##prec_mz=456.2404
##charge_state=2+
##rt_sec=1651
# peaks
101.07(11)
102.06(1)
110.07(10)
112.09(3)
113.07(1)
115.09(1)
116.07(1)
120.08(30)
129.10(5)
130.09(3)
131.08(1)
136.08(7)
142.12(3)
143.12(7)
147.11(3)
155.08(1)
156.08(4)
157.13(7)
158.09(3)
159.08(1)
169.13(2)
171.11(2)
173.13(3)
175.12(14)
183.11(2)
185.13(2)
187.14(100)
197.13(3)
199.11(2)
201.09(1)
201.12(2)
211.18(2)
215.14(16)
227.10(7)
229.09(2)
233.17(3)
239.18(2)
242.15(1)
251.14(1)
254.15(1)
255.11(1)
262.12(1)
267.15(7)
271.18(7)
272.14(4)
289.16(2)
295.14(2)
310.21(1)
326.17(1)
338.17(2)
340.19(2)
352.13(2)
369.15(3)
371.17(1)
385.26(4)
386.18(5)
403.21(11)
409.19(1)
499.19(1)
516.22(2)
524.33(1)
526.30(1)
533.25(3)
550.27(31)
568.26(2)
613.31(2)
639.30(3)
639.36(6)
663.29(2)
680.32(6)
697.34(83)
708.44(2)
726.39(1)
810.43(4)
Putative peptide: TLFFNNR
Posterior probability: 0.99
Chemical formula: C42H62N12O11 | Precursor error: +0.2 ppm | Intensity explained: 69% | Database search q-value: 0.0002 | Measured neutral mass: 910.466 Da | Specificity: one end was not made by the enzyme | Order not fixed by the main ion series: none
Assignments:
m/z 175.12: y1
m/z 289.16: y2
m/z 403.21: y3
m/z 550.27: y4
m/z 697.34: y5
m/z 810.43: y6
m/z 215.14: b2
m/z 158.09: y1-17
m/z 272.14: y2-17
m/z 386.18: y3-17
m/z 533.25: y4-17
m/z 680.32: y5-17
m/z 197.13: b2-18
m/z 187.14: a2
m/z 229.09: int. NN
m/z 262.12: int. FN
m/z 267.15: int. FF-28
m/z 295.14: int. FF
m/z 409.19: int. FFN
m/z 112.09: imm R-17
m/z 120.08: imm F

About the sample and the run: The proteins were cleaved with trypsin. Fragmentation method: HCD.